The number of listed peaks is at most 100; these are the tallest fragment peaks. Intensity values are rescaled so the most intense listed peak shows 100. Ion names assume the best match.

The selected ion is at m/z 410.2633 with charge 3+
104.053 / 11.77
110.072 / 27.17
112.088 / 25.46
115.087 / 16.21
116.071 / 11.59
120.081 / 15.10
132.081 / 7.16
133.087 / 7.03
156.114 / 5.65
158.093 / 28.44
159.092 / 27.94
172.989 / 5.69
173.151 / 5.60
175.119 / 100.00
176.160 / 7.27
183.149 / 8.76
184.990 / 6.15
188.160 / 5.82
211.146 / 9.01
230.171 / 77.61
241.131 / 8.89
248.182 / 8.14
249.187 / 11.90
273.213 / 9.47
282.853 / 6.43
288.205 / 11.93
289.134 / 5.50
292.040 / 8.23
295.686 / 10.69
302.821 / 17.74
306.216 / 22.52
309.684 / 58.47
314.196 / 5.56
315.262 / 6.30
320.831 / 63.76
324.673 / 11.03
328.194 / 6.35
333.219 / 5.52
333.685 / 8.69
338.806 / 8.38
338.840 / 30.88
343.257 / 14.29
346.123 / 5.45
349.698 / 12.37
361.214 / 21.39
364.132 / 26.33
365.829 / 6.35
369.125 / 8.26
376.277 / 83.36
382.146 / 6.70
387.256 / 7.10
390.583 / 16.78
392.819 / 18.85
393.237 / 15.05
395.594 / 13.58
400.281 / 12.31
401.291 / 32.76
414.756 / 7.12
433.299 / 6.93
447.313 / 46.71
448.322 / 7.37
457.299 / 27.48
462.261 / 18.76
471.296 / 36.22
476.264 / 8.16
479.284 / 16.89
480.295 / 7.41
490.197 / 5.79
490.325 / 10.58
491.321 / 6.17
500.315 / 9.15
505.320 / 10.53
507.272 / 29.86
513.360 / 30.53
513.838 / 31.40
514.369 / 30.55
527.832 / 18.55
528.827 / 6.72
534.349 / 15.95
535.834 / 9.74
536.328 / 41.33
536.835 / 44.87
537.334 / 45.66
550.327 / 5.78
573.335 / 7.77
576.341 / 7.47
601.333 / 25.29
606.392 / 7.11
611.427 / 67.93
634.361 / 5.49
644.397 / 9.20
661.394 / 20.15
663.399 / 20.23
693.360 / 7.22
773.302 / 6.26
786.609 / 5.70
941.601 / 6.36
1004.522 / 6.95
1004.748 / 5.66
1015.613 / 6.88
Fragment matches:
175.12  y1 +R
288.21  y2 +L
401.29  y3 +L
514.37  y4 +L
611.43  y5 +P
306.22  y5++
361.21  b1 +(tmt)-M
462.26  b2 +T
309.68  b3++ +R
414.76  b5++ +PL
941.60  b6 +L
471.30  b6++
527.83  b7++ +L
158.09  y1-NH3
601.33  b3-NH3
349.70  b4-NH3++
333.22  a1
104.05  Imm-M
112.09  Imm-R-NH3
230.17  cleaved tag
Plausible peptides:
#1 (tmt)-MTRPLLLR, almost certain, 99%
Error: -0.6 ppm
Bond coverage: 7 of 7
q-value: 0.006
From protein: Copine-7 (Cpne7, Q0VE82)
Residues: 124-131
Organism: Mus musculus
Measured neutral mass: 1227.768 Da

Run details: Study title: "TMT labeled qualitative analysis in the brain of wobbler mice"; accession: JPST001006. The biological source of the sample is Mus musculus. Sample conditions: material: brain; tmt mix: wobbler and wild type; fraction: 5. The sample was digested using trypsin. Analysis was carried out on Q Exactive.